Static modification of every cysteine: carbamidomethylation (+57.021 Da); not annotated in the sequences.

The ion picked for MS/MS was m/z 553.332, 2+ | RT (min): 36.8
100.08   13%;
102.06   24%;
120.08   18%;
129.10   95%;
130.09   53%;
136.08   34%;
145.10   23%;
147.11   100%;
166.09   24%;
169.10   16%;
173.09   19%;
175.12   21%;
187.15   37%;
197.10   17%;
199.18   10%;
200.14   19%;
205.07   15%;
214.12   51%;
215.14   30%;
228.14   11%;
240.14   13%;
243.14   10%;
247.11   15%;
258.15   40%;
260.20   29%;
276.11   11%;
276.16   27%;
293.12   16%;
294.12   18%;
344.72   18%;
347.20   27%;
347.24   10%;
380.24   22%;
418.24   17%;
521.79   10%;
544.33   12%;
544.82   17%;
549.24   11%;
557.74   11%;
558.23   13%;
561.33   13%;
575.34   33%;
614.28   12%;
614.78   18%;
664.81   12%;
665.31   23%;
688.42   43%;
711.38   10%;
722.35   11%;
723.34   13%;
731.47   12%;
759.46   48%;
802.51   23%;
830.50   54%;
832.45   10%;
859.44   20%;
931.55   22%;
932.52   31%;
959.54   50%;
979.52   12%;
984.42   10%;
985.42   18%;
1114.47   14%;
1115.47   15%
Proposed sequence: RAYALLAAEK
Posterior probability: 99%
Explained intensity: 53%
Backbone bonds with an ion: 5 of 9
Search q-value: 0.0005
Protein match: Phosphate acyltransferase (plsX, A0AAW9K0L1)
Taxon: Carnobacterium maltaromaticum
Residues whose order the peaks leave open: R1-L5
Identified fragments: imm E 102.06; y1-H2O+ 129.10; y1-NH3+ 130.09; imm Y 136.08; y1+ 147.11; y2-H2O+ 258.15; y2+ 276.16; b6++ 344.72; y3+ 347.20; b7++ 380.24; y4+ 418.24; prec-H2O++ 544.33; prec-NH3++ 544.82; b5+ 575.34; b6+ 688.42; a7+ 731.47; b7+ 759.46; a8+ 802.51; b8+ 830.50; a9+ 931.55; y9-NH3+ 932.52; b9+ 959.54

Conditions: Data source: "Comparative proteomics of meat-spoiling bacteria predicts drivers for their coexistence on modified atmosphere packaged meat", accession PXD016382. Recorded for this sample: material: bacterial cells; medium: meat simulation medium; time: exponential growth phase. Proteolysis was carried out with trypsin. Acquisition: HCD on Q Exactive HF-X.